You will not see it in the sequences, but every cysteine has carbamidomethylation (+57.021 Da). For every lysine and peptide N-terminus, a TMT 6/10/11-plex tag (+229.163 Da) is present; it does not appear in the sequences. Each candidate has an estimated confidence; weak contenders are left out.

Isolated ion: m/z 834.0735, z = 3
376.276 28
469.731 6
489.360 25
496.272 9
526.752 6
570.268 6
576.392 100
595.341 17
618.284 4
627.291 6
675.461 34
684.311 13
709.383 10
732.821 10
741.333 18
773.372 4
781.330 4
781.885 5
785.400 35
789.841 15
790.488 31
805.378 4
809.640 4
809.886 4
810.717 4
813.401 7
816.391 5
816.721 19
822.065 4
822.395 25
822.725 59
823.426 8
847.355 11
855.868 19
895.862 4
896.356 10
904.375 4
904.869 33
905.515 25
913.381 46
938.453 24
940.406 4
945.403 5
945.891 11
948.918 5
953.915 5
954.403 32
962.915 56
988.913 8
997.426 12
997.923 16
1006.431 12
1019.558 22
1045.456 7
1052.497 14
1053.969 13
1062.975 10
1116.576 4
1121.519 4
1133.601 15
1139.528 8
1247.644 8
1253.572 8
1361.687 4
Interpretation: EHVNNDNSNNNNDDVSLK (0.99)
Molecular formula: C95[13C]8H164N30[15N]2O40 | Monoisotopic mass: 2499.1992 Da | Precursor mass error: -0.2 ppm | Intensity explained: 77% | Cleavages seen: 16 of 17 | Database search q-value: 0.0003 | Organism: Plasmodium falciparum | Order taken from the database: E1-H2
Peaks accounted for: 576.392 (y3); 962.915 (b15++); 913.381 (b14++); 675.461 (y4); 904.869 (b14-NH3++); 954.403 (b15-NH3++); 790.488 (y5); 376.276 (y1); 905.515 (y6); 489.360 (y2); 938.453 (b6); 1019.558 (y7); 855.868 (b13++); 741.333 (b11++); 595.341 (b3); 997.923 (b16-NH3++); 789.841 (b12-NH3++); 1133.601 (y8); 1052.497 (b7); 684.311 (b10++); 1053.969 (b17-H2O++); 1006.431 (b16++); 997.426 (b16-H2O++); 847.355 (b13-NH3++); 732.821 (b11-NH3++); 709.383 (b4); 1062.975 (b17++); 496.272 (b2); 1253.572 (b9); 1247.644 (y9); 823.426 (b5); 1139.528 (b8); 627.291 (b9++); 526.752 (b7++); 469.731 (b6++); 570.268 (b8++); 781.885 (y12++); 953.915 (b15-H2O++); 904.375 (b14-H2O++); 1121.519 (b8-H2O); 618.284 (b9-H2O++); 1361.687 (y10); 1116.576 (y8-NH3); 773.372 (y12-NH3++)

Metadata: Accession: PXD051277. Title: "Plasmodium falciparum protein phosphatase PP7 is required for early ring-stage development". Taxon: Plasmodium falciparum 3D7. Sample conditions: strain: 3D7 DiCre PP7-HA:loxP; material: schizonts (saponin-lysed parasite pellet); medium: RPMI 1640 with Albumax II in human erythrocytes; extract: SMOAC phosphopeptide enrichment, basic reversed-phase fractionation; tmt channels: vehicle (DMSO) vs rapamycin-induced PP7 disruption, 5 each; fraction: fraction 4. Proteins were subjected to digestion with trypsin. Tandem mass spectra were obtained on Orbitrap Eclipse by means of CID fragmentation.